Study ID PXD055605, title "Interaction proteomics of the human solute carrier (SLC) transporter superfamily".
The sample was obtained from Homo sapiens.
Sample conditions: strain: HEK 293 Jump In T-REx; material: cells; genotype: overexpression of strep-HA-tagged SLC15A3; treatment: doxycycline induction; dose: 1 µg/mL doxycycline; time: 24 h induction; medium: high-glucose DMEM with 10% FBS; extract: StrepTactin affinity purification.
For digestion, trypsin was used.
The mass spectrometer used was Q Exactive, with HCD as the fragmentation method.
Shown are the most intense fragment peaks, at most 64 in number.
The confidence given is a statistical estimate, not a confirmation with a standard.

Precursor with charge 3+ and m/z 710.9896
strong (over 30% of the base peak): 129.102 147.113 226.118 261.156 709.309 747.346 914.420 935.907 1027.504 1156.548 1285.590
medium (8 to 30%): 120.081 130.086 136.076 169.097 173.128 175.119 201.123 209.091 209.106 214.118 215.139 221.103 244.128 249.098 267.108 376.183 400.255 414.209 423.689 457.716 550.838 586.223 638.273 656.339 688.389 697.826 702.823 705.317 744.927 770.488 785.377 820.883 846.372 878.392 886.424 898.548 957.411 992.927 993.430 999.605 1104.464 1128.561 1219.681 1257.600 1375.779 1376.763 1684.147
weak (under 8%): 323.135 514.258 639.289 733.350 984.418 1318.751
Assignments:
mz,ion
147.113,y1
261.156,y2
376.183,y3
638.273,y5
709.309,y6
846.372,y7
423.689,y7(2+)
1104.464,y9
414.209,b4
656.339,b6
785.377,b7
914.420,b8
457.716,b8(2+)
1027.504,b9
514.258,b9(2+)
1156.548,b10
1285.590,b11
747.346,b13(2+)
820.883,b14(2+)
878.392,b15(2+)
935.907,b16(2+)
992.927,b17(2+)
129.102,y1-H2O
130.086,y1-NH3
244.128,y2-NH3
957.411,y8-H2O
702.823,b12-H2O(2+)
984.418,b17-NH3(2+)
886.424,a8
1257.600,a11
705.317,parent-NH3(3+)
249.098,int(EH-H2O)
267.108,int(EH)
120.081,immonium F
993.430,b17(2+) M+1
Call: AADRLEEEIEEHAFDDNK
Match probability: 99%
Modified residues: none | Formula: C89H135N25O36 | Calculated mass: 2129.9502 Da | Share of listed intensity explained: 71% | Backbone bonds with an ion: 13 of 17 | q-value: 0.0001 | Organism: Homo sapiens | Residues the ladder does not order: A1-R4, L5-E6